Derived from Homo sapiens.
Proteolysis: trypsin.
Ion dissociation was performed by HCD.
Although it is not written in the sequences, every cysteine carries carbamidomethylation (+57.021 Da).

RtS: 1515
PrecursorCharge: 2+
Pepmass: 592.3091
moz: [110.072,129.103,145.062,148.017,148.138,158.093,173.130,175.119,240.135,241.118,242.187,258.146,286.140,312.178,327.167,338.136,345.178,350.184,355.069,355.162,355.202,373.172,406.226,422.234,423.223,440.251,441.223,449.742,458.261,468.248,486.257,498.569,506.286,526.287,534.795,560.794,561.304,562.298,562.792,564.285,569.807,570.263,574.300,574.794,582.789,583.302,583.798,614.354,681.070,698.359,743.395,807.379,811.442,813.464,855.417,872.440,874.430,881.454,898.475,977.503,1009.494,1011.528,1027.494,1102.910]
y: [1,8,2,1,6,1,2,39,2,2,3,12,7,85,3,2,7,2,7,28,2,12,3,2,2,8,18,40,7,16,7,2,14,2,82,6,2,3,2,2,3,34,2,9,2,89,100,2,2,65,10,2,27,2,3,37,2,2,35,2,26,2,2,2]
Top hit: N[+0.9840]GLSLKEEHR
Confidence in the match: 99%
Mods: deamidation on N1
Calculated mass: 1182.5993 Da
Precursor mass error: +3.7 ppm
Intensity explained: 89%
Organism: Homo sapiens
Measured neutral mass: 1182.604 Da
Residues whose order the peaks leave open: none
Explained peaks: y1 175.119, y2 312.178, y3 441.223, y4 570.263, y5 698.359, y6 811.442, y6²⁺ 406.226, y7 898.475, y7²⁺ 449.742, y8²⁺ 506.286, y9²⁺ 534.795, b3 286.140, b4 373.172, b5 486.257, b6 614.354, b7 743.395, b8 872.440, b9 1009.494, y1-NH3 158.093, y7-NH3 881.454, y9-NH3²⁺ 526.287, b4-H2O 355.162, b5-H2O 468.248, b8-NH3 855.417, a2 145.062, a3 258.146, a4 345.178, a5 458.261, precursor-H2O²⁺ 583.302, precursor-NH3²⁺ 583.798, internal-LK 242.187, imm. H 110.072